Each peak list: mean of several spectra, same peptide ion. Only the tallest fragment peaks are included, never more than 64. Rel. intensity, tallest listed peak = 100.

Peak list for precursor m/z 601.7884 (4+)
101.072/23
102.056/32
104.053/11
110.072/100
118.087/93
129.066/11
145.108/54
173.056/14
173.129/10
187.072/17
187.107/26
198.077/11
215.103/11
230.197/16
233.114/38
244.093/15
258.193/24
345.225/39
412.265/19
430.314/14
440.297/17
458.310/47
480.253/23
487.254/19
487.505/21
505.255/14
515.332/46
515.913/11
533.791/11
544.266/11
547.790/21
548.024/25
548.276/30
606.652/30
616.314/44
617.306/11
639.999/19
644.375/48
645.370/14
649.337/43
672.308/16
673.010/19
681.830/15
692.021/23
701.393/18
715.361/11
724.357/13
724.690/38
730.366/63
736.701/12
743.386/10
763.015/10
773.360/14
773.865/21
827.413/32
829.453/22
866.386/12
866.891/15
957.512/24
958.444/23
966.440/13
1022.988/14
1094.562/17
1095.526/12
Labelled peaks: y1 +V (118.087), y2 +D (233.114), b1 +[+144.1021]-L (258.193), b2 +S (345.225), b3 +I (458.310), b4 +G (515.332), b5 +E (644.375), b6 +G (701.393), b7 +Q (829.453), b8 +Q (957.512), b9 +H (1094.562), b9 2+ (547.790), b10 2+ +H (616.314), b11 2+ +M (681.830), b15 2+ (958.444), b18 3+ +QAG (724.690), b19 3+ +D (763.015), y2-H2O (215.103), b3-H2O (440.297), b14-H3PO4 2+ (773.360), a1 (230.197), a3 (430.314), AG internal (129.066), GD internal (173.056), GE internal (187.072), GEG internal (244.093), immonium Q (101.072), immonium E (102.056), immonium M (104.053), immonium H (110.072), cleaved tag (145.108), b5 13C (645.370), b14-H3PO4 2+ 13C (773.865)
Hits:
- [+144.1021]-LSIGEGQQHHMGGS[+79.9663]K[+144.1021]QAGDV (firm)
Modified residues: an iTRAQ 4-plex tag on the N-terminus, phosphorylation on S14 and an iTRAQ 4-plex tag on K15
Intensity explained: 61%
Cleavages seen: 14 of 19
From protein: Fibrinogen gamma chain (Fgg, Q8VCM7)
Residues: 417-436
Residues the ladder does not order: G12-K15, Q16-G18

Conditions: Sample organism: Mus musculus. Precursors were fragmented using HCD.